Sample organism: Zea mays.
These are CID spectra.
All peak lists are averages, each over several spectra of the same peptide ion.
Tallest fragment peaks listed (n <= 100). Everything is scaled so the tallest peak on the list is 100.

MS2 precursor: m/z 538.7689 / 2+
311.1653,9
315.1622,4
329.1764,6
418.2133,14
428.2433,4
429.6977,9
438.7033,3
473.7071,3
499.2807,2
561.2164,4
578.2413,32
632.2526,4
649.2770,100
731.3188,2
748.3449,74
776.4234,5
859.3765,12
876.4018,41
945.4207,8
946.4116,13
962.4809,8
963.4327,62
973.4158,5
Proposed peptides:
1) ISQVAC(+57.02)GWR	0.99
Modified residues: carbamidomethylation on C6
Explained intensity: 93%
Bonds covered: 6 of 8
Peak labels: b3-18 (311.1653), int. SQV (315.1622), b3 (329.1764), y3 (418.2133), b4 (428.2433), y7(2+) (438.7033), y8-17(2+) (473.7071), b5 (499.2807), y4-17 (561.2164), y4 (578.2413), y5-17 (632.2526), y5 (649.2770), y6-17 (731.3188), y6 (748.3449), y7-17 (859.3765), y7 (876.4018), y8-18 (945.4207), y8-17 (946.4116), y8 (963.4327)